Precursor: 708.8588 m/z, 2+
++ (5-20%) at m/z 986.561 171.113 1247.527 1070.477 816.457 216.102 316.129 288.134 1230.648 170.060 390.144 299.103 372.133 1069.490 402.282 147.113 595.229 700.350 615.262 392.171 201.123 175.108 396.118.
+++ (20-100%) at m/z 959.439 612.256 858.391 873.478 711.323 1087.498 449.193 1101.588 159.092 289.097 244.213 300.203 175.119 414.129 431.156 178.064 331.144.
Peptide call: WEDIGGLEDVKR
Posterior probability: 99%
Formula: C62H97N17O21 | Error: -1.0 ppm | Share of listed intensity explained: 27% | Bond coverage: 6 of 11 | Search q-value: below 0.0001 | Protein match: Cdc48-like protein, putative (EHI_176970, C4LY22) | Residues: 475-486 | Taxon: Entamoeba histolytica | Measured neutral mass: 1415.703 Da | Residues whose order the peaks leave open: W1-E2, G6-D9, V10-K11
Peak annotations:
159.092: immonium W
175.119: y(1)
288.134: a(2)
316.129: b(2)
402.282: y(3)
431.156: b(3)
700.350: prec-NH3++
816.457: y(7)
873.478: y(8)
986.561: y(9)
1101.588: y(10)

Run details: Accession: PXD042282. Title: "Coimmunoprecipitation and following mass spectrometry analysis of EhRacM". The sample was taken from Entamoeba histolytica HM-1:IMSS. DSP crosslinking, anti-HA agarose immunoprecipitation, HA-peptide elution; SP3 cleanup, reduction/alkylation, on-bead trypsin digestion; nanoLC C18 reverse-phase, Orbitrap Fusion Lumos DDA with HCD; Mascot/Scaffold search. The sample: strain: HM-1:IMSS; material: trophozoites; genotype: HA-EhRacM overexpression; treatment: DSP crosslinking; medium: BIS medium; extract: anti-HA co-immunoprecipitation eluate. Digested with trypsin. The mass spectrometer was Orbitrap Fusion Lumos.